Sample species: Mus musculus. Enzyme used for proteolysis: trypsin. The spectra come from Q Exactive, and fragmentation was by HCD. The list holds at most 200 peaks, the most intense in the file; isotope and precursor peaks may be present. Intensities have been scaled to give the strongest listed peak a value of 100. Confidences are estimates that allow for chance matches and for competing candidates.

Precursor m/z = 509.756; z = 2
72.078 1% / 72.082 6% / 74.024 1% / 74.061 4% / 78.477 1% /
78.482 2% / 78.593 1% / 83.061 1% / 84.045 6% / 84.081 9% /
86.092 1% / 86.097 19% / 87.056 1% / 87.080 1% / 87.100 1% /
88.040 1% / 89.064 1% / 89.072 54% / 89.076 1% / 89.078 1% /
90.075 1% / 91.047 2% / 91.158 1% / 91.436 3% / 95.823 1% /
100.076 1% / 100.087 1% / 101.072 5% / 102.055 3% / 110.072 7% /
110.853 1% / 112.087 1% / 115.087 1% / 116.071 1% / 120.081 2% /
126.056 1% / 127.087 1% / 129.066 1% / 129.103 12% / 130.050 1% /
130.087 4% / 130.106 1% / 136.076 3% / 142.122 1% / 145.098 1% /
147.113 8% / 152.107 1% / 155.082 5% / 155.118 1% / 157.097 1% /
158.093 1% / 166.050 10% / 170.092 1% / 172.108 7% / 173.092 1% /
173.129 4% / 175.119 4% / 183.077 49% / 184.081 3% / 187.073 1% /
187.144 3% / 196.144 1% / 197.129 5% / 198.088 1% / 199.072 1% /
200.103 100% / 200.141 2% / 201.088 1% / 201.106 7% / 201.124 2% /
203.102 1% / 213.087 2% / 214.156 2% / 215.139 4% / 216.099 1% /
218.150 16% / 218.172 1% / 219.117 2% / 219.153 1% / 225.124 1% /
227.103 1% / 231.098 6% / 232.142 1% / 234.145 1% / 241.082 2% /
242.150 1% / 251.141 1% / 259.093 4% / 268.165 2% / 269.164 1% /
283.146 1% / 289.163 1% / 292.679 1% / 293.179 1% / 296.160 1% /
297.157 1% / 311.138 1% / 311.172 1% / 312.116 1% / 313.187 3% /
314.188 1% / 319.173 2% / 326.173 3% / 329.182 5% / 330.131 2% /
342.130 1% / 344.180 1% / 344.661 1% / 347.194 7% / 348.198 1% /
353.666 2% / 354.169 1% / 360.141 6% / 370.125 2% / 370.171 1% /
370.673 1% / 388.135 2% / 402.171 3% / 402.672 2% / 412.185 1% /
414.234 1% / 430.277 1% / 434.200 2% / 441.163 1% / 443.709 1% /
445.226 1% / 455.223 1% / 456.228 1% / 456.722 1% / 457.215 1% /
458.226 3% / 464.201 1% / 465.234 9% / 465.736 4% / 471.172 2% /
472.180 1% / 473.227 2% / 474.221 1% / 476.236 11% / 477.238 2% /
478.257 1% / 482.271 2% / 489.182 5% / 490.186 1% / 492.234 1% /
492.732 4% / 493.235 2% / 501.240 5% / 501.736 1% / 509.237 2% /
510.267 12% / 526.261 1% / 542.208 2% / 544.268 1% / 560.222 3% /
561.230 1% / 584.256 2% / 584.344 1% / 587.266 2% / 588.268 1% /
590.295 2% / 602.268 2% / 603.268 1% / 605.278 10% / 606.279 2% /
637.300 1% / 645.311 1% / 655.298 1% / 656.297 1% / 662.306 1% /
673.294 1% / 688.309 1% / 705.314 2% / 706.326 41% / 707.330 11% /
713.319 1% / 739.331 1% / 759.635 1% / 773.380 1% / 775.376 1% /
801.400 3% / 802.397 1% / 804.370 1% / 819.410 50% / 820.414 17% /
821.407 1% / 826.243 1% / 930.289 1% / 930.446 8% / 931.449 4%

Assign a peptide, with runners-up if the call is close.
{"AQITEEEAK": "99%"}

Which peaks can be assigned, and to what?
mz,ion
147.113,y1
218.150,y2
347.194,y3
476.236,y4
605.278,y5
706.326,y6
353.666,y6++
819.410,y7
200.103,b2
313.187,b3
414.234,b4
129.103,y1-H2O
130.087,y1-NH3
200.141,y2-H2O
201.124,y2-NH3
329.182,y3-H2O
458.226,y4-H2O
587.266,y5-H2O
688.309,y6-H2O
344.661,y6-H2O++
801.400,y7-H2O
930.446,y8-NH3
465.234,y8-H2O++
183.077,b2-NH3
296.160,b3-NH3
655.298,b6-NH3
172.108,a2
501.240,parent-NH3++
173.092,EA-CO internal
187.144,IT-CO internal
197.129,IT-H2O internal
201.088,EA internal
203.102,TE-CO internal
213.087,TE-H2O internal
214.156,QI-CO internal
215.139,IT internal
231.098,TE internal
241.082,EE-H2O internal
242.150,QI internal
259.093,EE internal
326.173,ITE-H2O internal
330.131,EEA internal
342.130,TEE-H2O internal
344.180,ITE internal
360.141,TEE internal
370.125,EEE-H2O internal
388.135,EEE internal
473.227,ITEE internal
489.182,TEEE internal
74.061,immonium T
84.045,immonium E-H2O
84.081,immonium K-NH3
86.097,immonium L/I
101.072,immonium Q
102.055,immonium E
87.100,immonium L/I isotope
130.106,y1-H2O isotope
184.081,b2-NH3 isotope
201.106,b2 isotope
219.153,y2 isotope
314.188,b3 isotope
348.198,y3 isotope
354.169,y6++ isotope
465.736,y8-H2O++ isotope
477.238,y4 isotope
490.186,TEEE internal isotope
588.268,y5-H2O isotope
606.279,y5 isotope
707.330,y6 isotope
802.397,y7-H2O isotope
820.414,y7 isotope
931.449,y8-NH3 isotope